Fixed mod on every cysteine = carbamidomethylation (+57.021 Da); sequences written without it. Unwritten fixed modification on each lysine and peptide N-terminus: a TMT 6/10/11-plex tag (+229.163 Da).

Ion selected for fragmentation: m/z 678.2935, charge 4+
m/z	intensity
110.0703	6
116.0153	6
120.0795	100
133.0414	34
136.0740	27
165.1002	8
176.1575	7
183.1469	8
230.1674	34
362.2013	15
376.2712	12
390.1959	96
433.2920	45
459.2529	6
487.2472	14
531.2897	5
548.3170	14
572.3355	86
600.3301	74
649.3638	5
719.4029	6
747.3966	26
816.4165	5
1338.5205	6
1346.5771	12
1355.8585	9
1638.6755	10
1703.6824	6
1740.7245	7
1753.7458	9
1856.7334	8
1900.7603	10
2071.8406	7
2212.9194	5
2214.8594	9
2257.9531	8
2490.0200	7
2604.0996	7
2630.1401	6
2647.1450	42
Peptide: CPIFCTYEYM[Oxidation]PVCGTDGK with a calcium ion in place of two protons (+37.947 Da) (unlocalised)
Assignment confidence: 55%
Alternatives: CPIFCTYEYMP[Oxidation]VCGTDGK and a calcium ion in place of two protons (+37.947 Da), position not fixed by the fragments (35%)
Same sequence; the site is what is uncertain.
From protein: Kazal-like domain-containing protein (NEMVEDRAFT_v1g113718, A7SCV7)
Location: 1-18
Organism: Nematostella vectensis
Fragment matches for the first candidate: F immonium (120.0795), C(cam) immonium (133.0414), Y immonium (136.0740), tag ion (230.1674), a1 (362.2013), y1 (376.2712), b1 (390.1959), y2 (433.2920), a2 (459.2529), b2 (487.2472), y3-NH3 (531.2897), y3 (548.3170), a3 (572.3355), b3 (600.3301), y4 (649.3638), a4 (719.4029), b4 (747.3966), b8 (1338.5205), y12-CH4SO (1638.6755)

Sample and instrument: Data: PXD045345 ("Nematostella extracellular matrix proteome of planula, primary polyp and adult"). The sample was obtained from Nematostella vectensis. The study defines the extracellular matrix proteome (matrisome) of the sea anemone Nematostella vectensis and how it changes across life stages. Decellularized mesoglea from planula larvae (3 dpf), primary polyps (10 dpf) and adults was analysed in biological triplicates by TMT9plex quantitative proteomics with high pH fractionation. Sample details: material: decellularized mesoglea (extracellular matrix). Enzymatic digestion was performed using trypsin. The measurements were made on Q Exactive.